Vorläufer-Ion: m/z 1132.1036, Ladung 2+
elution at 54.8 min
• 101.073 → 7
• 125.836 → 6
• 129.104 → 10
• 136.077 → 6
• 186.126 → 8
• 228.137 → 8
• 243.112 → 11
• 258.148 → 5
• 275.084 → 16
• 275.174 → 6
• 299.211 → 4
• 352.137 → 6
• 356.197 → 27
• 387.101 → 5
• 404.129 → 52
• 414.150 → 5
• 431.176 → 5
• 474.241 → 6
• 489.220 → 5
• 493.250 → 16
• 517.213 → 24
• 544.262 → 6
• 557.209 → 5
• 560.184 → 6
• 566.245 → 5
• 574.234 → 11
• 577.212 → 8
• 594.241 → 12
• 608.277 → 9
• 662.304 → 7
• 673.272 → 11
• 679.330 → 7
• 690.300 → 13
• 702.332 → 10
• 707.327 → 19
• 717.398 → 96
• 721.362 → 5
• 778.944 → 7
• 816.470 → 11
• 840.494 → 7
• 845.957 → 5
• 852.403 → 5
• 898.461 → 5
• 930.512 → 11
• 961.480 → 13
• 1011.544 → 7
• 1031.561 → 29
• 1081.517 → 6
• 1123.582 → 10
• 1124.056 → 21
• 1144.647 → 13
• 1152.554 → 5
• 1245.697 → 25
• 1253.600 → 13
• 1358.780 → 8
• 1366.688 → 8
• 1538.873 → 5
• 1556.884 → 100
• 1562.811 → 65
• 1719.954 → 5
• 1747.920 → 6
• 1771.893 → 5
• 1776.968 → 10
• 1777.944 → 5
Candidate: INQMGYPTLTITNVPGSTLSR
Match probability: 99%
Bonds covered: 12 of 20 | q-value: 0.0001
Peak labels: {"Imm-Q": 101.073, "Imm-Y": 136.077, "b2": 228.137, "int. NQ": 243.112, "int. MGY": 352.137, "b3": 356.197, "int. NQMG": 431.176, "b5": 544.262, "a6": 679.330, "b6-NH3": 690.300, "b6": 707.327, "y7": 717.398, "y15++": 778.944, "y8": 816.470, "y9": 930.512, "y10": 1031.561, "parent-NH3++": 1123.582, "y11": 1144.647, "y12": 1245.697, "y13": 1358.780, "y15-H2O": 1538.873, "y15": 1556.884, "y16": 1719.954, "y17": 1776.968}

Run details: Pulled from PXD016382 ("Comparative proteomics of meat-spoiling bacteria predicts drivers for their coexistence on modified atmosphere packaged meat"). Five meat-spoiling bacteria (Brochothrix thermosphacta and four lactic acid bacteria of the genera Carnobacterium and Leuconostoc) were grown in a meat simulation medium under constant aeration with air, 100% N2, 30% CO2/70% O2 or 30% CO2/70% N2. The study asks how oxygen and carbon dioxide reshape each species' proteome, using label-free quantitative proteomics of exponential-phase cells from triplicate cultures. Experimental condition: material: bacterial cells; medium: meat simulation medium; time: exponential growth phase. The protein sample was treated with trypsin for digestion. Instrument and fragmentation method: Q Exactive HF-X, HCD.